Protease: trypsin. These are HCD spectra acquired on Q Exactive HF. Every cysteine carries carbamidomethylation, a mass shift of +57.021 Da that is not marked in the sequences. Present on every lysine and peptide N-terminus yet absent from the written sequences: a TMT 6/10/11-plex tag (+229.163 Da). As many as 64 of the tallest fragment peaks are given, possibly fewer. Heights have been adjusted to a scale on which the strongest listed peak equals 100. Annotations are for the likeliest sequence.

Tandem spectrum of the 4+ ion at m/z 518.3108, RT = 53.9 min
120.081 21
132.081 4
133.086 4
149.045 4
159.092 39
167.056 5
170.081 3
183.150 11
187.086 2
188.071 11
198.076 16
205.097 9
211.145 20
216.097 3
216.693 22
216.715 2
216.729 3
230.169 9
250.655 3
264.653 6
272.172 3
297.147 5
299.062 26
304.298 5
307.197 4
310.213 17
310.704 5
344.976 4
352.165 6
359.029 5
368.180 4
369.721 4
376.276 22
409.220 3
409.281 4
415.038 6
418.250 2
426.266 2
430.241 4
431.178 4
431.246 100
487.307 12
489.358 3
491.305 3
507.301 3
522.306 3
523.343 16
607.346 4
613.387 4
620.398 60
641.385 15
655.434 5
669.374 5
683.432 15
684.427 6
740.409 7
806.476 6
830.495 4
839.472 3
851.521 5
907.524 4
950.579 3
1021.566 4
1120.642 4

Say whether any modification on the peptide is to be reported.
No, none.

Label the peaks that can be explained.
immonium F = 120.08, immonium W = 159.09, internal-PL-CO = 183.15, internal-PL = 211.15, internal-NT = 216.10, cleaved tag = 230.17, internal-PLV = 310.21, y3++ = 310.70, y1 = 376.28, internal-PLVV = 409.28, b2 = 431.25, y2 = 523.34, a4 = 613.39, y3 = 620.40, b4 = 641.39, y4 = 806.48, b6 = 851.52, y5 = 907.52, b7 = 950.58, y6 = 1021.57, y7 = 1120.64

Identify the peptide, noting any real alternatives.
SNPLPLVVNTWPFK [0.99]

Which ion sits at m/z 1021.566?
The peak at m/z 1021.566 is the ion y6, which here means the last 6 residues (NTWPFK), charge 1+.

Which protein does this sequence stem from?
N(4)-(Beta-N-acetylglucosaminyl)-L-asparaginase (Aga, P30919), residues 24 to 37.

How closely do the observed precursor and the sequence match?
The calculated value is m/z 518.3093, and the resulting error is +3.0 ppm.